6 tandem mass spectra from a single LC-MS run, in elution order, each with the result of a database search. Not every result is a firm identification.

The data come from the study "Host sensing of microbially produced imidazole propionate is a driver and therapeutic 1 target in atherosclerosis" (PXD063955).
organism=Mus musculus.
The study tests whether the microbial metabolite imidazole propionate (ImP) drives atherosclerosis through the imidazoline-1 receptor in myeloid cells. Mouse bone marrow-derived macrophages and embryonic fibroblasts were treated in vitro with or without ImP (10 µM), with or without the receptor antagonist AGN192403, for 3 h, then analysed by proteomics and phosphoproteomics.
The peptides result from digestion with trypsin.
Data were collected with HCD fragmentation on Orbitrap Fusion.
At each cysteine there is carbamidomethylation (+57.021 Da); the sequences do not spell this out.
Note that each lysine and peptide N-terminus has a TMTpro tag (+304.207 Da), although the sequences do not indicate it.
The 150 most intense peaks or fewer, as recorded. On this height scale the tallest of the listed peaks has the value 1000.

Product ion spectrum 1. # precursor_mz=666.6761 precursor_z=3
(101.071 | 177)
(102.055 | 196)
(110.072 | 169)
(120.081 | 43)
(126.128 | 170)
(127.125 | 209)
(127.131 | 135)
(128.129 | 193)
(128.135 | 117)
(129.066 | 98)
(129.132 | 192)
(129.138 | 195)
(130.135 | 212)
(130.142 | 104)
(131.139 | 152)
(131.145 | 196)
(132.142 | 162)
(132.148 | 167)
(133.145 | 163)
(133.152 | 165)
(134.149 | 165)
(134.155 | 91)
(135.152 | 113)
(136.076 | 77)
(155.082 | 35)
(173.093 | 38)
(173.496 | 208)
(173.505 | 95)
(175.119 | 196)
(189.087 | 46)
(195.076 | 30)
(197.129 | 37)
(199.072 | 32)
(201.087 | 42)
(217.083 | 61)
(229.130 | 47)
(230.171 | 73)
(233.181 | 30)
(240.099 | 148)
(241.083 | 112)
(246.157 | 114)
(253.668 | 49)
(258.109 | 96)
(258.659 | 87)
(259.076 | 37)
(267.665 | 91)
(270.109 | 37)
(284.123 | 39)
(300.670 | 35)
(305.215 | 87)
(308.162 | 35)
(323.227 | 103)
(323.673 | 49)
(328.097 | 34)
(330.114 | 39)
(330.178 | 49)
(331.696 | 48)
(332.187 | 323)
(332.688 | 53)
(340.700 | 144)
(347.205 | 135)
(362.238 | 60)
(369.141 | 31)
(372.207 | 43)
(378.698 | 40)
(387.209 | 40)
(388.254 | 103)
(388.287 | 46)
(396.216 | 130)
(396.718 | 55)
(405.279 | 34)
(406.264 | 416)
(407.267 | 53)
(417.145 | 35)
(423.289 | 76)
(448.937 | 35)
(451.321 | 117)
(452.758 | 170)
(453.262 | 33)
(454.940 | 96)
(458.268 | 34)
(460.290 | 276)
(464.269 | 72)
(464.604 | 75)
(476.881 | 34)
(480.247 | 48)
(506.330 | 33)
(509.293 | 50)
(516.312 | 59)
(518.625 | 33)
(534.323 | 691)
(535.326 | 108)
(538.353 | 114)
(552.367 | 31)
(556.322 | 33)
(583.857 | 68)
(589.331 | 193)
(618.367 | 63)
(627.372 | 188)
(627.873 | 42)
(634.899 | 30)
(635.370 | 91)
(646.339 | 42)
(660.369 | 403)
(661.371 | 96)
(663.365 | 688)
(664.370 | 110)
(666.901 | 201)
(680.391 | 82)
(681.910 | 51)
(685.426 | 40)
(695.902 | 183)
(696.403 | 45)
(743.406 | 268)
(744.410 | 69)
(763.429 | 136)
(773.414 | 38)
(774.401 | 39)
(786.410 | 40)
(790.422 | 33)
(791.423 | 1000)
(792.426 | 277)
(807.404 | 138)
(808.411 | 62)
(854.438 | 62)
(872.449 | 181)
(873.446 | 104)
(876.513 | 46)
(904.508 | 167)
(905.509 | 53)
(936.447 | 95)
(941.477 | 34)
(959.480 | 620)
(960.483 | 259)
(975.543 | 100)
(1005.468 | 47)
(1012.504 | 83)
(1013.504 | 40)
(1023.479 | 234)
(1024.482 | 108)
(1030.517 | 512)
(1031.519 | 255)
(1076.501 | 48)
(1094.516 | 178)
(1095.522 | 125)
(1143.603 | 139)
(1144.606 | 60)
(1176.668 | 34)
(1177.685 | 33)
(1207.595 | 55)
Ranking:
  TQEQLASEM[Oxidation]AELTAR (0.99)
Explained peaks:
b4	791.423
b2	534.323
b3	663.365
y9-CH4SO	959.480
y10-CH4SO	1030.517
b1	406.264
y6	660.369
b4 iso1	792.426
y4	460.290
y7-CH4SO	743.406
y9-CH4SO iso1	960.483
y10-CH4SO iso1	1031.519
y9	1023.479
reporter	130.135
reporter	127.125
immonium E	102.055
y1	175.119
reporter	131.145
reporter	129.138
reporter	128.129
y5	589.331
reporter	129.132
y8-CH4SO	872.449
y10	1094.516
immonium Q	101.071
reporter	126.128
reporter	132.148
b5	904.508
reporter	134.149
reporter	133.152
reporter	133.145
reporter	132.142
reporter	131.139
internal-QE-H2O	240.099
y11-CH4SO	1143.603
y7	807.404
a4	763.429
reporter	127.131
y3	347.205
y10 iso1	1095.522
reporter	128.135
y2	246.157
reporter	135.152
b3 iso1	664.370
b2 iso1	535.326
y9 iso1	1024.482
reporter	130.142
y8-CH4SO iso1	873.446
b6	975.543
y6 iso1	661.371
internal-QE	258.109
y8	936.447
reporter	134.155
a3	635.370
tag ion	305.215
y7-CH4SO iso1	744.410
y7 iso1	808.411
internal-SE	217.083
y11-CH4SO iso1	1144.606
b2-H2O	516.312
y11	1207.595
b5 iso1	905.509
b1 iso1	407.267
y3-NH3	330.178
y10-H2O	1076.501
y9-H2O	1005.468
y2-NH3	229.130
a5	876.513
internal-SE-CO	189.087
internal-AE	201.087
b3-NH3	646.339
b4-NH3	774.401
internal-TA	173.093
b4-H2O	773.414
internal-TA-H2O	155.082
a2	506.330
internal-SE-H2O	199.072

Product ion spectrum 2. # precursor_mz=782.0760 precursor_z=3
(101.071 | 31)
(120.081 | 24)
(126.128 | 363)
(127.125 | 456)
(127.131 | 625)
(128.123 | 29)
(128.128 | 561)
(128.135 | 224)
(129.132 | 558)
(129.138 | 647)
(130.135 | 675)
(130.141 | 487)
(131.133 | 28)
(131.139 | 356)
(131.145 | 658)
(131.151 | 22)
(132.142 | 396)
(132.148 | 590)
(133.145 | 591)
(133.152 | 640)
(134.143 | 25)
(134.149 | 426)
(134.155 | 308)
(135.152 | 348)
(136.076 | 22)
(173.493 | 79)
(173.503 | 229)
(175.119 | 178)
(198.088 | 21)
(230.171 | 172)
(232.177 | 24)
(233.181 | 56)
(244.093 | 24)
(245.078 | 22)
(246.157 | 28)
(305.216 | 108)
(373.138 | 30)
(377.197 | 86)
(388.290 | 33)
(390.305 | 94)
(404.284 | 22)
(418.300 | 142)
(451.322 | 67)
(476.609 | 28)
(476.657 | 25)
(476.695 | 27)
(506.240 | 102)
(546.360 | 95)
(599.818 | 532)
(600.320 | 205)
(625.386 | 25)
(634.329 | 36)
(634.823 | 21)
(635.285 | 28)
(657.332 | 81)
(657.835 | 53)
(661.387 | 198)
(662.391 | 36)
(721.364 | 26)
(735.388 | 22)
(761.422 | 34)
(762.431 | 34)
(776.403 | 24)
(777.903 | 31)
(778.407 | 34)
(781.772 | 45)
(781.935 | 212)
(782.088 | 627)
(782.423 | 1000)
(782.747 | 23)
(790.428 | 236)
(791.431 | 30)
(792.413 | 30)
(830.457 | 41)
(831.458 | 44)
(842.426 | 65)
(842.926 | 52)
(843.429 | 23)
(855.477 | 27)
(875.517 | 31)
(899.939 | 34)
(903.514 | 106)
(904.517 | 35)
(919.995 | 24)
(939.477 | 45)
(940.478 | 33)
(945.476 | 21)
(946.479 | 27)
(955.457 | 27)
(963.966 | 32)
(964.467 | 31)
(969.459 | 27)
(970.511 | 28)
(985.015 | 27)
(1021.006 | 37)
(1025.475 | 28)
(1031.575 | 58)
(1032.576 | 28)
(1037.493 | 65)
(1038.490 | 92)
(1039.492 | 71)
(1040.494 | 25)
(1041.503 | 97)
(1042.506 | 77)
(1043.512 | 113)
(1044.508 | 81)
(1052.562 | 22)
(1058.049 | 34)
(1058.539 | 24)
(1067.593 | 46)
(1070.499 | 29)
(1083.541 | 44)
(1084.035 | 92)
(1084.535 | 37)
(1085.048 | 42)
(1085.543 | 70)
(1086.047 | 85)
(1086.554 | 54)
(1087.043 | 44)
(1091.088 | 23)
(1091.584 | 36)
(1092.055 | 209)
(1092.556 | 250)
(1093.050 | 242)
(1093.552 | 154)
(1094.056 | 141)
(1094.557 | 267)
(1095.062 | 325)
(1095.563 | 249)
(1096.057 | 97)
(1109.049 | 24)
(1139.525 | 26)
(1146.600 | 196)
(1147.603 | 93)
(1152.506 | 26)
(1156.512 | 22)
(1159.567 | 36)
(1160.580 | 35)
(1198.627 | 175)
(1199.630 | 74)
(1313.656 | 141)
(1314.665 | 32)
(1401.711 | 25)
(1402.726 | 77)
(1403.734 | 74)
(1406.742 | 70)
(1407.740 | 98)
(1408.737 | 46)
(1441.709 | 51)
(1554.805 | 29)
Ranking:
  LQDEIQNMKEEMAR picked at isotope +1 (0.90)
Explained peaks:
reporter	130.135
reporter	131.145
reporter	129.138
reporter	133.152
reporter	127.131
reporter	133.145
reporter	132.148
reporter	128.128
reporter	129.132
y7(2+)	599.818
reporter	130.141
reporter	127.125
reporter	134.149
reporter	132.142
reporter	126.128
reporter	131.139
reporter	135.152
reporter	134.155
b4	790.428
reporter	128.135
y7(2+) iso1	600.320
b3	661.387
y1	175.119
y7	1198.627
b1	418.300
tag ion	305.216
b5	903.514
y4	506.240
b2	546.360
a1	390.305
y3	377.197
y7 iso1	1199.630
b6	1031.575
y6	1067.593
b3 iso1	662.391
b5 iso1	904.517
a4	762.431
immonium Q	101.071
a5	875.517
internal-QDE	373.138
b4 iso1	791.431
reporter	128.123
y5	635.285
b6 iso1	1032.576
reporter	131.133
y2	246.157
reporter	134.143
reporter	131.151

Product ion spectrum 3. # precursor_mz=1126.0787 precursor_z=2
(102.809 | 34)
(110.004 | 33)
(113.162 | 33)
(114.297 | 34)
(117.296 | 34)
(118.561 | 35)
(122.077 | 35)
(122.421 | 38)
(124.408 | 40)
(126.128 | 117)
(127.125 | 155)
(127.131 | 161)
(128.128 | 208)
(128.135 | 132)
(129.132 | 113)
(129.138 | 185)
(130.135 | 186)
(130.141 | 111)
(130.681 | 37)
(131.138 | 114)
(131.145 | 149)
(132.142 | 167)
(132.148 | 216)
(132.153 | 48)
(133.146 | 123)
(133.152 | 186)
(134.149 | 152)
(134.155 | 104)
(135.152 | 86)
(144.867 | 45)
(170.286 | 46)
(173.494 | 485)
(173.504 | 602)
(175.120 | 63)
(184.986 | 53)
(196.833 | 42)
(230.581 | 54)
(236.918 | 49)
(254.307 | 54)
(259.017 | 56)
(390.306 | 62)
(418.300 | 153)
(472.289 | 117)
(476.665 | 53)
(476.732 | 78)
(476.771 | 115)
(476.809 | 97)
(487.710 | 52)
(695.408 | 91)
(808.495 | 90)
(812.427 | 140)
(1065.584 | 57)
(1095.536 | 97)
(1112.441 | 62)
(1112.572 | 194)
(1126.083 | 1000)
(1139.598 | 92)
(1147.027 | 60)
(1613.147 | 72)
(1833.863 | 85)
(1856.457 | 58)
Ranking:
  LGGYLSEDQATPENPTVR (0.90)
Explained peaks:
precursor(2+)	1126.083
reporter	132.148
reporter	128.128
y10	1112.572
reporter	130.135
reporter	133.152
reporter	129.138
reporter	132.142
reporter	127.131
reporter	127.125
b1	418.300
reporter	134.149
reporter	131.145
y7	812.427
reporter	128.135
reporter	133.146
y4	472.289
reporter	126.128
reporter	131.138
reporter	129.132
reporter	130.141
reporter	134.155
y10-NH3	1095.536
b8	1139.598
b4	695.408
b5	808.495
reporter	135.152
y17	1833.863
y1	175.120
a1	390.306
reporter	132.153

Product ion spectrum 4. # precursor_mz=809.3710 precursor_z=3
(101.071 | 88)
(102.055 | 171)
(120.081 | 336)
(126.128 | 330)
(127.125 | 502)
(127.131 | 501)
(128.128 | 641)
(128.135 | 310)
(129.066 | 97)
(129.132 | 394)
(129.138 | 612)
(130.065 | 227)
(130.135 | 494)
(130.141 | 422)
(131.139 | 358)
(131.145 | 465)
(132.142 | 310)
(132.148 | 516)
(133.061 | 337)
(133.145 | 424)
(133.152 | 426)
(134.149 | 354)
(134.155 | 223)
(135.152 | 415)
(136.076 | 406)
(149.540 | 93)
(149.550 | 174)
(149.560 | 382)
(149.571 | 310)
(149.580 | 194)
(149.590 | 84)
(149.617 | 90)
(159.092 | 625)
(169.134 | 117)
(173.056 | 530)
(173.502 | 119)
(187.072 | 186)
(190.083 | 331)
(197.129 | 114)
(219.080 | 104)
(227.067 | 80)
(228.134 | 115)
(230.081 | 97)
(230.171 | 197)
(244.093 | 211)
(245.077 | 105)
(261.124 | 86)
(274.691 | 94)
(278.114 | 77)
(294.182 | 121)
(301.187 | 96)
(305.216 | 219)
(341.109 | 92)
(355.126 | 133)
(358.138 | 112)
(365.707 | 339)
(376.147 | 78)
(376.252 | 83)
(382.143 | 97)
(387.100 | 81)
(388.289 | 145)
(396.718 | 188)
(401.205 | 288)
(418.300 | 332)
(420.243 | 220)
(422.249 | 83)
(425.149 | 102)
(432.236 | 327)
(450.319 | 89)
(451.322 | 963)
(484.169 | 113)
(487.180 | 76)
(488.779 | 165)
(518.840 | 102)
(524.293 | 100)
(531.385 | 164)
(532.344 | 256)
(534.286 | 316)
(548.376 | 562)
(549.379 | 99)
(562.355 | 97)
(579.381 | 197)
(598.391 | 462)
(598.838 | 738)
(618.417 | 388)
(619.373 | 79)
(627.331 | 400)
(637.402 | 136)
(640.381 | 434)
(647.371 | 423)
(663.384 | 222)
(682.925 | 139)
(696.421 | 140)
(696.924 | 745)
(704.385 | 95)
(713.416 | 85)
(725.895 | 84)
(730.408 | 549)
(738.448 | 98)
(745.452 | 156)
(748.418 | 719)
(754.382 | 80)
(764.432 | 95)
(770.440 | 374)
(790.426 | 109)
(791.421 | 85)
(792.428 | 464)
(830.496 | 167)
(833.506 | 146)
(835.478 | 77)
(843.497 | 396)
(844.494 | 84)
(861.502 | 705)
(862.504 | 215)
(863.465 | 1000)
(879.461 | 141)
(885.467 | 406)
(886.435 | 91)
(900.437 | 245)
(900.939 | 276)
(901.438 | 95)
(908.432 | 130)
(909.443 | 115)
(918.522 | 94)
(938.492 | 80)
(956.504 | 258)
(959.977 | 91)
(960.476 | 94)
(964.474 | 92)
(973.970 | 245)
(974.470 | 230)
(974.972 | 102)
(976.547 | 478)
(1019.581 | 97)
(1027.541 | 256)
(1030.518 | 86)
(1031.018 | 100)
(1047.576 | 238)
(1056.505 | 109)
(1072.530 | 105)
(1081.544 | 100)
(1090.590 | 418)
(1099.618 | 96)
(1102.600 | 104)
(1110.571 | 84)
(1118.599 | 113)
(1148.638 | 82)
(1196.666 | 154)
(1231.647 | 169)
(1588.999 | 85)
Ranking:
  DNLTLWTSDQQDEEAGEGN (0.90)
Explained peaks:
b4	748.418
b5	861.502
reporter	128.128
immonium W	159.092
reporter	129.138
b4-H2O	730.408
y2-NH3	173.056
reporter	132.148
reporter	127.125
reporter	127.131
reporter	130.135
reporter	131.145
reporter	133.152
reporter	133.145
b3	647.371
reporter	130.141
reporter	135.152
b5-H2O	843.497
reporter	129.132
reporter	131.139
reporter	134.149
y2	190.083
reporter	126.128
b2	534.286
reporter	128.135
reporter	132.142
b6	1047.576
reporter	134.155
b1	420.243
tag ion	305.216
b5 iso1	862.504
internal-GEG	244.093
immonium E	102.055
a5	833.506
y4-H2O	358.138
immonium Q	101.071
b5-H2O iso1	844.494
b7	1148.638
a3	619.373
y4	376.147
internal-DQQD	487.180
Likely also present: LNMEAINYM[Oxidation]AADGDFK, charge 3, m/z 809.74; its peaks: y1 451.322, b2 532.344, y2 598.391, b3 663.384, y3 713.416, y4 770.440, b4 792.428, b5 863.465, y5 885.467, y6 956.504, b6 976.547, y7 1027.541, b7 1090.590

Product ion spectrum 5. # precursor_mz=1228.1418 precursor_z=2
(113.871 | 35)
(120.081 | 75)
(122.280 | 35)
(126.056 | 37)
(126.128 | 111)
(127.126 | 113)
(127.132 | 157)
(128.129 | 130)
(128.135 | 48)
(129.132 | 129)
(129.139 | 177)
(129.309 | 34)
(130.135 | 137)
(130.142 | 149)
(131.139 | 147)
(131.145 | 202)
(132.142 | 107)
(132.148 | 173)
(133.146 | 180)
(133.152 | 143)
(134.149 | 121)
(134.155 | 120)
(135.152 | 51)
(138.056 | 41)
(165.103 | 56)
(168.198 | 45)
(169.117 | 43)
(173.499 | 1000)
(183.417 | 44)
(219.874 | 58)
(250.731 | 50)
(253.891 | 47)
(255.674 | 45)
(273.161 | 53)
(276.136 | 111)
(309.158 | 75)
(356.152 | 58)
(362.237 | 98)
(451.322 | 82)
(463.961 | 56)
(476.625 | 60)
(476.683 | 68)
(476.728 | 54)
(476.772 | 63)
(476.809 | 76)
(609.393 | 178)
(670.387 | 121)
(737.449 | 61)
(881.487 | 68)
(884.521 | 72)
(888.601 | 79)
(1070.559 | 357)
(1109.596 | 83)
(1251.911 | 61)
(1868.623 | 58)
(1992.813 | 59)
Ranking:
  GPPNPNVEYIPFDEMK (0.90)
Explained peaks:
y6	1070.559
reporter	131.145
reporter	133.146
reporter	129.139
reporter	132.148
reporter	127.132
reporter	130.142
reporter	131.139
reporter	133.152
reporter	130.135
reporter	128.129
reporter	129.132
reporter	134.149
b4	670.387
reporter	134.155
reporter	127.126
reporter	126.128
reporter	132.142
b1	362.237
b8	1109.596
y1	451.322
internal-PPN	309.158
immonium F	120.081
b6	881.487
reporter	135.152
reporter	128.135

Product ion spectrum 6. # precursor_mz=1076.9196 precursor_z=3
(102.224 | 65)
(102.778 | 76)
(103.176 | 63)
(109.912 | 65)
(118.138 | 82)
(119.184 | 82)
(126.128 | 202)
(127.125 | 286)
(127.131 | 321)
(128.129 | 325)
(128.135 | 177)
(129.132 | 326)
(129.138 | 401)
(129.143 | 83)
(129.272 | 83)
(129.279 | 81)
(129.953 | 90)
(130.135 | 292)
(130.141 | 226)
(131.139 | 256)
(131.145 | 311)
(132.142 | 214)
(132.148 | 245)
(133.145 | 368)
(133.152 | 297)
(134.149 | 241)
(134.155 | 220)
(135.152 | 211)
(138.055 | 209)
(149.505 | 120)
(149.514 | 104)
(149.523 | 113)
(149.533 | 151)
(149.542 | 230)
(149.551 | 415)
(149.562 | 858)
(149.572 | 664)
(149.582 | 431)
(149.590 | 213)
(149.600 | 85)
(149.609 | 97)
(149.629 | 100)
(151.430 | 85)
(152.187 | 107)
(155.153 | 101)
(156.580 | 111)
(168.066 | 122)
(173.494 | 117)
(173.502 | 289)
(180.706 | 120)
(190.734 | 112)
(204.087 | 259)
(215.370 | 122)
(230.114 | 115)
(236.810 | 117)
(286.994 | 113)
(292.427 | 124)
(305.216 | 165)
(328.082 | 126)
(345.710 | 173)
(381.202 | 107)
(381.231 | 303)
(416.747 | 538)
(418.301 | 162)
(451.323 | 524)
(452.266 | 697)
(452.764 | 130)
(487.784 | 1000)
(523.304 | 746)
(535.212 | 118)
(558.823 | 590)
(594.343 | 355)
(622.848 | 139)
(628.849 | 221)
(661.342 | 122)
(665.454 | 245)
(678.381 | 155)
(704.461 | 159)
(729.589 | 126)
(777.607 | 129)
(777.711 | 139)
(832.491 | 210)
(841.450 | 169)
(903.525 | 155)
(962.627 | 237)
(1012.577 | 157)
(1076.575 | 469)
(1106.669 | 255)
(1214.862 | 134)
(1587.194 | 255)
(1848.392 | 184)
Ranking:
  ATAAAAAAAAAASVASASSSSTAGSPTVLTK (0.60)
Explained peaks:
y1	451.323
reporter	129.138
reporter	133.145
reporter	129.132
reporter	128.129
reporter	127.131
reporter	131.145
reporter	133.152
reporter	130.135
reporter	127.125
reporter	131.139
y8	1106.669
y3	665.454
reporter	132.148
reporter	134.149
y6	962.627
reporter	130.141
reporter	134.155
reporter	132.142
reporter	135.152
b7	832.491
reporter	126.128
reporter	128.135
tag ion	305.216
b8	903.525
reporter	129.143